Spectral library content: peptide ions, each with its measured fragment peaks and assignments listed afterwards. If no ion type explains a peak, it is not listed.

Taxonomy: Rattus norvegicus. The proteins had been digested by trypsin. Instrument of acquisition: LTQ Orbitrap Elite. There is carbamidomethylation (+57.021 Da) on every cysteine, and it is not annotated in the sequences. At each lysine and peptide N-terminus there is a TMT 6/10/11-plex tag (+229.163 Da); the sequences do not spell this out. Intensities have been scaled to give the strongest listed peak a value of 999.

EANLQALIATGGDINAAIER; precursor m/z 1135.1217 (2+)
544.293/999 "b3", 785.436/809 "b5", 786.454/624 "y7",
1484.845/542 "y15", 359.213/534 "b1", 1300.718/490 "y13",
657.383/476 "b4", 1082.659/469 "b8", 856.486/457 "b6",
969.570/430 "b7", 629.389/408 "a4", 175.119/360 "y1",
1116.586/322 "y11", 430.249/219 "b2"
Certainty: firm

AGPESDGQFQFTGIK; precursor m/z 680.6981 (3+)
120.081/999 "F immonium", 376.276/787 "y1", 230.170/712 "intact tag",
971.464/559 "b8", 546.381/507 "y3", 647.429/465 "y4",
584.325/399 "b4", 786.384/296 "b6", 794.497/270 "y5",
489.361/237 "y2", 276.134/216 "QF internal", 358.229/173 "b2",
671.357/169 "b5", 101.071/155 "Q immonium", 843.405/153 "b7",
943.470/146 "a8", 1118.531/124 "b9", 330.234/100 "a2",
301.208/86 "b1", 186.087/85 "GQ internal", 922.563/76 "y6",
273.212/70 "a1", 1246.588/59 "b10", 905.534/58 "y6-NH3"
Certainty: firm